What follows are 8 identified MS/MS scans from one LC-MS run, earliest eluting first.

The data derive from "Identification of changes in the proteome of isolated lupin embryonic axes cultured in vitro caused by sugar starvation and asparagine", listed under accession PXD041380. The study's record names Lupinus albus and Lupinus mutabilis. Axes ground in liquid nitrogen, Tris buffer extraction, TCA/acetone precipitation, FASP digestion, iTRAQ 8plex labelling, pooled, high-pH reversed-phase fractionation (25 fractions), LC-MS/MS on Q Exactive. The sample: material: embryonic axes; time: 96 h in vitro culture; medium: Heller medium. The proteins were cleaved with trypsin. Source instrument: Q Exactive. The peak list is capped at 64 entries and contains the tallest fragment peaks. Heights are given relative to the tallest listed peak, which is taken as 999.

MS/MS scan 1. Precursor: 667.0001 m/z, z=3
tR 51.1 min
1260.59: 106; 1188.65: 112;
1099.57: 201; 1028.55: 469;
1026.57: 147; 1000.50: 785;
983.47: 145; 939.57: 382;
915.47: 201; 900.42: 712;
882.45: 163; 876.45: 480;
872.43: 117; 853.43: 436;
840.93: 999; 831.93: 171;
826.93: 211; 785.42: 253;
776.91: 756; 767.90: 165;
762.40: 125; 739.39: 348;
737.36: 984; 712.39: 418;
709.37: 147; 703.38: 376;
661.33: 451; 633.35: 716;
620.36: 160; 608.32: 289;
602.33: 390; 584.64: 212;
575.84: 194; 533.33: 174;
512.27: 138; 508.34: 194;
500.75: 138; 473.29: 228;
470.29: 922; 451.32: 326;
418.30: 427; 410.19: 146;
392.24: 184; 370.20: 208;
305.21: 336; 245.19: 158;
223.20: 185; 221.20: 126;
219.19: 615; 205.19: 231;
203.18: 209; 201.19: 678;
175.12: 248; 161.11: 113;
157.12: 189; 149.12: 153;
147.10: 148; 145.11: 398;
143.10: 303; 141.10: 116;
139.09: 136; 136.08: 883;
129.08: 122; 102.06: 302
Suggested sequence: [iTRAQ8plex]-SSEEYVFNHENLAR 99%
Chemical formula: C80[13C]7H131N24[15N]O29
Calculated mass: 1997.9750 Da
Mass error: +1.7 ppm
Bond coverage: 10 of 13
Order not fixed by the main ion series: S2-E3, N11-A13
Peaks accounted for:
1260.59: 106 (b8); 1188.65: 112 (none);
1099.57: 201 (y9); 1028.55: 469 (none);
1026.57: 147 (none); 1000.50: 785 (y8);
983.47: 145 (y8-NH3); 939.57: 382 (none);
915.47: 201 (none); 900.42: 712 (b5);
882.45: 163 (none); 876.45: 480 (none);
872.43: 117 (a5); 853.43: 436 (y7);
840.93: 999 (none); 831.93: 171 (none);
826.93: 211 (none); 785.42: 253 (none);
776.91: 756 (none); 767.90: 165 (none);
762.40: 125 (none); 739.39: 348 (y6);
737.36: 984 (b4); 712.39: 418 (none);
709.37: 147 (a4); 703.38: 376 (none);
661.33: 451 (precursor-NH3^3+); 633.35: 716 (none);
620.36: 160 (none); 608.32: 289 (b3);
602.33: 390 (y5); 584.64: 212 (none);
575.84: 194 (none); 533.33: 174 (none);
512.27: 138 (none); 508.34: 194 (none);
500.75: 138 (y8^2+); 473.29: 228 (y4);
470.29: 922 (none); 451.32: 326 (none);
418.30: 427 (none); 410.19: 146 (none);
392.24: 184 (b1); 370.20: 208 (y6^2+);
305.21: 336 (tag ion); 245.19: 158 (none);
223.20: 185 (none); 221.20: 126 (none);
219.19: 615 (none); 205.19: 231 (none);
203.18: 209 (none); 201.19: 678 (none);
175.12: 248 (y1); 161.11: 113 (none);
157.12: 189 (none); 149.12: 153 (none);
147.10: 148 (none); 145.11: 398 (none);
143.10: 303 (none); 141.10: 116 (none);
139.09: 136 (none); 136.08: 883 (imm Y);
129.08: 122 (none); 102.06: 302 (none)

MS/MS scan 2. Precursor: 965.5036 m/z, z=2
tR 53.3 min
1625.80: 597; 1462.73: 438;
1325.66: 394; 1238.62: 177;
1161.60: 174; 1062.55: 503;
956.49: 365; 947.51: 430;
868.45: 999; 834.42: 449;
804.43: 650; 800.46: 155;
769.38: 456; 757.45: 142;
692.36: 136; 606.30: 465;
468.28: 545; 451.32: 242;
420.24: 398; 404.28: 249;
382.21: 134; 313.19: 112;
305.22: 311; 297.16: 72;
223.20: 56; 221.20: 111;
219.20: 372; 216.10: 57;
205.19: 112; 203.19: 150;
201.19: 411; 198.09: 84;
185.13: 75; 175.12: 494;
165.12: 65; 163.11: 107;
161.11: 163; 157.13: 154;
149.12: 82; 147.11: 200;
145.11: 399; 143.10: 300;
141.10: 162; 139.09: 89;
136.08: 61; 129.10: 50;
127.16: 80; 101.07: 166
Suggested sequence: [iTRAQ8plex]-YHSAAIDVPGPEVDR 99%
Chemical formula: C78[13C]7H132N23[15N]O27
Calculated mass: 1928.9899 Da
Mass error: +1.4 ppm
Bond coverage: 7 of 14
Source protein: 3-cyanoalanine hydratase (Lalb_Chr03g0028301, A0A6A4QR13)
Order not fixed by the main ion series: A4-I6, P9-D14
Peaks accounted for:
1625.80: 597 (none); 1462.73: 438 (y14);
1325.66: 394 (y13); 1238.62: 177 (y12);
1161.60: 174 (none); 1062.55: 503 (b7);
956.49: 365 (precursor-H2O^2+); 947.51: 430 (b6);
868.45: 999 (y8); 834.42: 449 (none);
804.43: 650 (none); 800.46: 155 (none);
769.38: 456 (y7); 757.45: 142 (none);
692.36: 136 (b3); 606.30: 465 (none);
468.28: 545 (b1); 451.32: 242 (none);
420.24: 398 (none); 404.28: 249 (none);
382.21: 134 (none); 313.19: 112 (none);
305.22: 311 (none); 297.16: 72 (none);
223.20: 56 (none); 221.20: 111 (none);
219.20: 372 (none); 216.10: 57 (none);
205.19: 112 (none); 203.19: 150 (none);
201.19: 411 (none); 198.09: 84 (none);
185.13: 75 (none); 175.12: 494 (y1);
165.12: 65 (none); 163.11: 107 (none);
161.11: 163 (none); 157.13: 154 (none);
149.12: 82 (none); 147.11: 200 (none);
145.11: 399 (none); 143.10: 300 (none);
141.10: 162 (none); 139.09: 89 (none);
136.08: 61 (imm Y); 129.10: 50 (none);
127.16: 80 (none); 101.07: 166 (none)

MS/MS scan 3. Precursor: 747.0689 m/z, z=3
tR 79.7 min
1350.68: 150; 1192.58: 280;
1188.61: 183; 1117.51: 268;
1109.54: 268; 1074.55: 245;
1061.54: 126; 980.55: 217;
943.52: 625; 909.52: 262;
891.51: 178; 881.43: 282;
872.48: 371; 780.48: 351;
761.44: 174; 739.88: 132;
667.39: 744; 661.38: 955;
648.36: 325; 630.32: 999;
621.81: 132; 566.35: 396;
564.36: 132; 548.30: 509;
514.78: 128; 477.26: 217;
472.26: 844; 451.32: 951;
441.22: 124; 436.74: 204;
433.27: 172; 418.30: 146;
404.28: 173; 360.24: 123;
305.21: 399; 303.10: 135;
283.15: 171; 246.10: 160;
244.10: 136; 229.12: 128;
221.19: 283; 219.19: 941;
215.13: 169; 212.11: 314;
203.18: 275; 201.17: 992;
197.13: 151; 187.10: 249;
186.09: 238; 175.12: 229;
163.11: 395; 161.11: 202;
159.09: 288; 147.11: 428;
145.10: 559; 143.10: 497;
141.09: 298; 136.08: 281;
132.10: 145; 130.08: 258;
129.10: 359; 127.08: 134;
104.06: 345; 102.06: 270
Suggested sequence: [iTRAQ8plex]-QDLPNAMNAAEITDK[iTRAQ8plex] 99%
Chemical formula: C81[13C]14H159N25[15N]2O32S
Calculated mass: 2238.1776 Da
Mass error: +3.3 ppm
Bond coverage: 13 of 14
Order not fixed by the main ion series: P4-N5
Peaks accounted for:
1350.68: 150 (y10-NH3); 1192.58: 280 (none);
1188.61: 183 (b8); 1117.51: 268 (none);
1109.54: 268 (none); 1074.55: 245 (b7);
1061.54: 126 (none); 980.55: 217 (y6);
943.52: 625 (b6); 909.52: 262 (y5);
891.51: 178 (y5-H2O); 881.43: 282 (none);
872.48: 371 (b5); 780.48: 351 (y4);
761.44: 174 (none); 739.88: 132 (none);
667.39: 744 (y3); 661.38: 955 (b3);
648.36: 325 (none); 630.32: 999 (none);
621.81: 132 (none); 566.35: 396 (y2);
564.36: 132 (none); 548.30: 509 (b2);
514.78: 128 (none); 477.26: 217 (none);
472.26: 844 (none); 451.32: 951 (y1);
441.22: 124 (none); 436.74: 204 (none);
433.27: 172 (b1); 418.30: 146 (none);
404.28: 173 (none); 360.24: 123 (none);
305.21: 399 (tag ion); 303.10: 135 (none);
283.15: 171 (none); 246.10: 160 (none);
244.10: 136 (none); 229.12: 128 (none);
221.19: 283 (none); 219.19: 941 (none);
215.13: 169 (none); 212.11: 314 (none);
203.18: 275 (none); 201.17: 992 (none);
197.13: 151 (none); 187.10: 249 (none);
186.09: 238 (none); 175.12: 229 (none);
163.11: 395 (none); 161.11: 202 (none);
159.09: 288 (none); 147.11: 428 (none);
145.10: 559 (none); 143.10: 497 (none);
141.09: 298 (none); 136.08: 281 (none);
132.10: 145 (none); 130.08: 258 (none);
129.10: 359 (none); 127.08: 134 (none);
104.06: 345 (imm M); 102.06: 270 (none)

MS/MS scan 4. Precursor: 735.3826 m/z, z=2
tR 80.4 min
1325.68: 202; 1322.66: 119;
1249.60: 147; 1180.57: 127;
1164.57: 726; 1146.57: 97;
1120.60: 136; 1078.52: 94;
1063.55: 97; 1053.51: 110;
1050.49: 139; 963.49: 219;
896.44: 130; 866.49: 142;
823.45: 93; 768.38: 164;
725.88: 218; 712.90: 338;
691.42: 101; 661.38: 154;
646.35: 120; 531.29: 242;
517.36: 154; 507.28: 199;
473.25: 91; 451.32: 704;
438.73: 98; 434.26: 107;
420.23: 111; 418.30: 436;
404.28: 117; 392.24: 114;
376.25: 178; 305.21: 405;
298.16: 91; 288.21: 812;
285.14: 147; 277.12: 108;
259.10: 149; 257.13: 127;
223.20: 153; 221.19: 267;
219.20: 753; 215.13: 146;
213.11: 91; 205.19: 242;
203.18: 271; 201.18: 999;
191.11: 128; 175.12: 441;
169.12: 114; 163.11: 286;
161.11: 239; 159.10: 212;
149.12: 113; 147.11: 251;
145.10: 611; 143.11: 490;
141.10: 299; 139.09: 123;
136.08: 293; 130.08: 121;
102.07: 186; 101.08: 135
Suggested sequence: [iTRAQ8plex]-SDFNIGDELR 90%
Chemical formula: C56[13C]7H100N17[15N]O22
Calculated mass: 1468.7465 Da
Mass error: +2.8 ppm
Bond coverage: 6 of 9
Order not fixed by the main ion series: F3-N4, I5-D7
Peaks accounted for:
1325.68: 202 (none); 1322.66: 119 (none);
1249.60: 147 (none); 1180.57: 127 (none);
1164.57: 726 (none); 1146.57: 97 (none);
1120.60: 136 (none); 1078.52: 94 (y9);
1063.55: 97 (none); 1053.51: 110 (b7);
1050.49: 139 (none); 963.49: 219 (y8);
896.44: 130 (none); 866.49: 142 (none);
823.45: 93 (none); 768.38: 164 (b4);
725.88: 218 (none); 712.90: 338 (none);
691.42: 101 (none); 661.38: 154 (none);
646.35: 120 (none); 531.29: 242 (none);
517.36: 154 (none); 507.28: 199 (b2);
473.25: 91 (y8-H2O^2+); 451.32: 704 (none);
438.73: 98 (none); 434.26: 107 (none);
420.23: 111 (none); 418.30: 436 (none);
404.28: 117 (none); 392.24: 114 (b1);
376.25: 178 (none); 305.21: 405 (tag ion);
298.16: 91 (none); 288.21: 812 (y2);
285.14: 147 (none); 277.12: 108 (none);
259.10: 149 (none); 257.13: 127 (none);
223.20: 153 (none); 221.19: 267 (none);
219.20: 753 (none); 215.13: 146 (none);
213.11: 91 (none); 205.19: 242 (none);
203.18: 271 (none); 201.18: 999 (none);
191.11: 128 (none); 175.12: 441 (y1);
169.12: 114 (none); 163.11: 286 (none);
161.11: 239 (none); 159.10: 212 (none);
149.12: 113 (none); 147.11: 251 (none);
145.10: 611 (none); 143.11: 490 (none);
141.10: 299 (none); 139.09: 123 (none);
136.08: 293 (none); 130.08: 121 (none);
102.07: 186 (none); 101.08: 135 (none)

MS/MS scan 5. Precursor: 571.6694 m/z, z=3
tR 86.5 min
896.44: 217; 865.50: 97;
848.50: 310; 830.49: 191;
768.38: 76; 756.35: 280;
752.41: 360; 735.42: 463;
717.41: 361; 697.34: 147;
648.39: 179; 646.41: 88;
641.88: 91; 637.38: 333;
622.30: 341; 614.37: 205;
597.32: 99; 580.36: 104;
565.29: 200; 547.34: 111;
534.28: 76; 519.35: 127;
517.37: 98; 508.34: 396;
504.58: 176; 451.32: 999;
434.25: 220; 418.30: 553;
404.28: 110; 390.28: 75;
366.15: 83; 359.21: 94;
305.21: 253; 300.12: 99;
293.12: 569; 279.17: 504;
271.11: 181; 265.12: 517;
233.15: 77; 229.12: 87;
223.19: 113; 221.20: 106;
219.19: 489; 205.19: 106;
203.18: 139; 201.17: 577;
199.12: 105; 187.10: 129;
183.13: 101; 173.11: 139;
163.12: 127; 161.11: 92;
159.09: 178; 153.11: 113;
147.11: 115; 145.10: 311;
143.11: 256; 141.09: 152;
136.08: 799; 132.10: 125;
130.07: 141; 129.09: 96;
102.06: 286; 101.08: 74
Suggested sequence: [iTRAQ8plex]-ITESLLDGEK[iTRAQ8plex] 99%
Chemical formula: C61[13C]14H129N17[15N]2O25
Calculated mass: 1711.9817 Da
Mass error: +2.7 ppm
Bond coverage: 9 of 9
Source protein: Glycosyltransferase (Lalb_Chr08g0238021, A0A6A4Q478)
Order not fixed by the main ion series: none
Peaks accounted for:
896.44: 217 (none); 865.50: 97 (y5);
848.50: 310 (b5); 830.49: 191 (b5-H2O);
768.38: 76 (none); 756.35: 280 (none);
752.41: 360 (y4); 735.42: 463 (b4);
717.41: 361 (b4-H2O); 697.34: 147 (none);
648.39: 179 (b3); 646.41: 88 (none);
641.88: 91 (none); 637.38: 333 (y3);
622.30: 341 (none); 614.37: 205 (none);
597.32: 99 (none); 580.36: 104 (y2);
565.29: 200 (none); 547.34: 111 (none);
534.28: 76 (none); 519.35: 127 (b2);
517.37: 98 (none); 508.34: 396 (none);
504.58: 176 (none); 451.32: 999 (y1);
434.25: 220 (none); 418.30: 553 (b1);
404.28: 110 (none); 390.28: 75 (none);
366.15: 83 (none); 359.21: 94 (none);
305.21: 253 (tag ion); 300.12: 99 (none);
293.12: 569 (none); 279.17: 504 (none);
271.11: 181 (none); 265.12: 517 (none);
233.15: 77 (none); 229.12: 87 (none);
223.19: 113 (none); 221.20: 106 (none);
219.19: 489 (none); 205.19: 106 (none);
203.18: 139 (none); 201.17: 577 (none);
199.12: 105 (none); 187.10: 129 (none);
183.13: 101 (none); 173.11: 139 (none);
163.12: 127 (none); 161.11: 92 (none);
159.09: 178 (none); 153.11: 113 (none);
147.11: 115 (none); 145.10: 311 (none);
143.11: 256 (none); 141.09: 152 (none);
136.08: 799 (none); 132.10: 125 (none);
130.07: 141 (none); 129.09: 96 (none);
102.06: 286 (none); 101.08: 74 (none)

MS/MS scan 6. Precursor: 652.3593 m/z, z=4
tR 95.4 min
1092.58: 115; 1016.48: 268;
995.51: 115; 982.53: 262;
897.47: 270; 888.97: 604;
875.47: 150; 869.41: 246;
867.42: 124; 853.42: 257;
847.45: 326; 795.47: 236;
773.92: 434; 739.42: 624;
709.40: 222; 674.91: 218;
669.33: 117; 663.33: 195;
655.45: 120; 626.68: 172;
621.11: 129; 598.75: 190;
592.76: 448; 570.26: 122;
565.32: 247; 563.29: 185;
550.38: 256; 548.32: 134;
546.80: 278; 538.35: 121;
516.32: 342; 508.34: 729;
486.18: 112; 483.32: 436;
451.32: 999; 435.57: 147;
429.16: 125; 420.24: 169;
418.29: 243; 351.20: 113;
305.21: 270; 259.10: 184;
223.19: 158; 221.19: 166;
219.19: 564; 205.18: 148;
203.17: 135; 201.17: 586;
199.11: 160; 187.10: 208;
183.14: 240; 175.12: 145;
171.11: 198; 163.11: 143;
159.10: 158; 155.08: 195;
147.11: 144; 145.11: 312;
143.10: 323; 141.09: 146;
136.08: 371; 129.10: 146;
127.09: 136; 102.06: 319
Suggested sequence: [iTRAQ8plex]-LK[iTRAQ8plex]DPTGQELFEAVEHER 90%
Chemical formula: C101[13C]14H184N30[15N]2O36
Calculated mass: 2605.3961 Da
Mass error: +4.6 ppm
Bond coverage: 9 of 16
Source protein: RING-type E3 ubiquitin transferase (LLUT_LOCUS11618, A0AAV1WMQ2)
Order not fixed by the main ion series: K2-D3, P4-Q7, E11-A12, E14-E16
Peaks accounted for:
1092.58: 115 (none); 1016.48: 268 (y8);
995.51: 115 (none); 982.53: 262 (none);
897.47: 270 (none); 888.97: 604 (none);
875.47: 150 (none); 869.41: 246 (y7);
867.42: 124 (none); 853.42: 257 (none);
847.45: 326 (none); 795.47: 236 (none);
773.92: 434 (none); 739.42: 624 (b8^2+);
709.40: 222 (none); 674.91: 218 (b7^2+);
669.33: 117 (y5); 663.33: 195 (none);
655.45: 120 (none); 626.68: 172 (none);
621.11: 129 (none); 598.75: 190 (none);
592.76: 448 (none); 570.26: 122 (y4);
565.32: 247 (none); 563.29: 185 (none);
550.38: 256 (none); 548.32: 134 (none);
546.80: 278 (none); 538.35: 121 (none);
516.32: 342 (none); 508.34: 729 (none);
486.18: 112 (none); 483.32: 436 (b3^2+);
451.32: 999 (none); 435.57: 147 (none);
429.16: 125 (none); 420.24: 169 (none);
418.29: 243 (b1); 351.20: 113 (none);
305.21: 270 (tag ion); 259.10: 184 (none);
223.19: 158 (none); 221.19: 166 (none);
219.19: 564 (none); 205.18: 148 (none);
203.17: 135 (none); 201.17: 586 (none);
199.11: 160 (none); 187.10: 208 (none);
183.14: 240 (none); 175.12: 145 (y1);
171.11: 198 (none); 163.11: 143 (none);
159.10: 158 (none); 155.08: 195 (none);
147.11: 144 (none); 145.11: 312 (none);
143.10: 323 (none); 141.09: 146 (none);
136.08: 371 (none); 129.10: 146 (none);
127.09: 136 (none); 102.06: 319 (none)

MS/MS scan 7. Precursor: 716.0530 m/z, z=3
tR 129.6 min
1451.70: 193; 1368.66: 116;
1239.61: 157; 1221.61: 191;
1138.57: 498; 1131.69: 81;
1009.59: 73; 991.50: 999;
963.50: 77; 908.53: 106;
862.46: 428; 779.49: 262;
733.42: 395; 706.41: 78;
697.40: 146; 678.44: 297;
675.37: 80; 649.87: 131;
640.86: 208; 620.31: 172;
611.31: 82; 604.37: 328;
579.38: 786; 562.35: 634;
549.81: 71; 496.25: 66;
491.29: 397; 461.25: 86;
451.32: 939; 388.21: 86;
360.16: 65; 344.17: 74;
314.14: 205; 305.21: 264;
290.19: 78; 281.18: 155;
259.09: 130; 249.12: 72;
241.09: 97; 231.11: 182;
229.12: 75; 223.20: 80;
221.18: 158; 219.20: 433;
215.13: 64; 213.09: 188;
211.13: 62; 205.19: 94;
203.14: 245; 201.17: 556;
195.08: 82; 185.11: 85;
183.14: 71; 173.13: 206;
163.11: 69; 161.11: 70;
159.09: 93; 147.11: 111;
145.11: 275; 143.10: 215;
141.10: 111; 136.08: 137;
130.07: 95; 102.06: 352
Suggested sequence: [iTRAQ8plex]-WLEEEFTQTVQK[iTRAQ8plex] 90%
Chemical formula: C84[13C]14H152N22[15N]2O29
Calculated mass: 2145.1567 Da
Mass error: -9.1 ppm
Bond coverage: 10 of 11
Source protein: Malate dehydrogenase [NADP], chloroplastic (LLUT_LOCUS861, A0AAV1VSF6)
Order not fixed by the main ion series: T7-Q8
Peaks accounted for:
1451.70: 193 (b9-NH3); 1368.66: 116 (none);
1239.61: 157 (none); 1221.61: 191 (b7-H2O);
1138.57: 498 (b6); 1131.69: 81 (none);
1009.59: 73 (none); 991.50: 999 (b5);
963.50: 77 (a5); 908.53: 106 (none);
862.46: 428 (b4); 779.49: 262 (y4);
733.42: 395 (b3); 706.41: 78 (none);
697.40: 146 (none); 678.44: 297 (y3);
675.37: 80 (none); 649.87: 131 (none);
640.86: 208 (none); 620.31: 172 (none);
611.31: 82 (none); 604.37: 328 (b2);
579.38: 786 (y2); 562.35: 634 (y2-NH3);
549.81: 71 (none); 496.25: 66 (none);
491.29: 397 (b1); 461.25: 86 (none);
451.32: 939 (y1); 388.21: 86 (none);
360.16: 65 (none); 344.17: 74 (none);
314.14: 205 (none); 305.21: 264 (tag ion);
290.19: 78 (y2^2+); 281.18: 155 (none);
259.09: 130 (internal EE); 249.12: 72 (internal FT);
241.09: 97 (none); 231.11: 182 (none);
229.12: 75 (none); 223.20: 80 (none);
221.18: 158 (none); 219.20: 433 (none);
215.13: 64 (none); 213.09: 188 (none);
211.13: 62 (none); 205.19: 94 (none);
203.14: 245 (none); 201.17: 556 (none);
195.08: 82 (none); 185.11: 85 (none);
183.14: 71 (none); 173.13: 206 (none);
163.11: 69 (none); 161.11: 70 (none);
159.09: 93 (imm W); 147.11: 111 (none);
145.11: 275 (none); 143.10: 215 (none);
141.10: 111 (none); 136.08: 137 (none);
130.07: 95 (none); 102.06: 352 (none)

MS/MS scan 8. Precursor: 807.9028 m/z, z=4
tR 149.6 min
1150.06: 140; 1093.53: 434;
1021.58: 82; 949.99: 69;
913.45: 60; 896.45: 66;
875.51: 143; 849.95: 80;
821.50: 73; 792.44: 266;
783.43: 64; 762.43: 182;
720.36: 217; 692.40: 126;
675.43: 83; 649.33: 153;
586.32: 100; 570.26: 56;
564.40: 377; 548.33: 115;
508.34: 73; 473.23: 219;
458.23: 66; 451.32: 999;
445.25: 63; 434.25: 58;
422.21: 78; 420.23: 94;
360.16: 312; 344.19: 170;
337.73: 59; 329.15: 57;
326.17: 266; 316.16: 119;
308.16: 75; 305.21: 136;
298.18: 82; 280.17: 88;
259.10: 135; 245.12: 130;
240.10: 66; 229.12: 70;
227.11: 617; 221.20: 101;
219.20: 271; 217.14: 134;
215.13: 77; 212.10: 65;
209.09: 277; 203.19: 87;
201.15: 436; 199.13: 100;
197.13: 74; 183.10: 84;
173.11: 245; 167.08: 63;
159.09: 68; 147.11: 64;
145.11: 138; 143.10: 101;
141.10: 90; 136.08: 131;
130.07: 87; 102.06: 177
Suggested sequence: [Acetyl]-TTVNPFDLLGDDAEDPSHQIEAEQLK[iTRAQ8plex] 90%
Chemical formula: C133[13C]7H218N35[15N]O51
Calculated mass: 3227.5777 Da
Mass error: +1.4 ppm
Bond coverage: 12 of 25
Source protein: Hyaluronan/mRNA-binding protein domain-containing protein (LLUT_LOCUS3936, A0AAV1W1F3)
Order not fixed by the main ion series: T1-T2, P5-L8, G10-D12, A13-E14, P16-I20, E21-A22, E23-Q24
Peaks accounted for:
1150.06: 140 (y18^2+); 1093.53: 434 (y17^2+);
1021.58: 82 (y6); 949.99: 69 (y14^2+);
913.45: 60 (b8-NH3); 896.45: 66 (none);
875.51: 143 (y5-NH3); 849.95: 80 (y12^2+);
821.50: 73 (y4); 792.44: 266 (y11^2+);
783.43: 64 (y11-H2O^2+); 762.43: 182 (none);
720.36: 217 (none); 692.40: 126 (none);
675.43: 83 (y3-NH3); 649.33: 153 (none);
586.32: 100 (none); 570.26: 56 (none);
564.40: 377 (y2); 548.33: 115 (none);
508.34: 73 (none); 473.23: 219 (none);
458.23: 66 (b4); 451.32: 999 (y1);
445.25: 63 (none); 434.25: 58 (none);
422.21: 78 (none); 420.23: 94 (none);
360.16: 312 (internal PFD); 344.19: 170 (b3);
337.73: 59 (none); 329.15: 57 (internal AEQ);
326.17: 266 (b3-H2O); 316.16: 119 (none);
308.16: 75 (none); 305.21: 136 (tag ion);
298.18: 82 (none); 280.17: 88 (none);
259.10: 135 (none); 245.12: 130 (b2);
240.10: 66 (none); 229.12: 70 (none);
227.11: 617 (b2-H2O); 221.20: 101 (none);
219.20: 271 (none); 217.14: 134 (none);
215.13: 77 (none); 212.10: 65 (internal NP);
209.09: 277 (none); 203.19: 87 (none);
201.15: 436 (none); 199.13: 100 (none);
197.13: 74 (none); 183.10: 84 (none);
173.11: 245 (none); 167.08: 63 (none);
159.09: 68 (none); 147.11: 64 (none);
145.11: 138 (none); 143.10: 101 (none);
141.10: 90 (none); 136.08: 131 (none);
130.07: 87 (none); 102.06: 177 (none)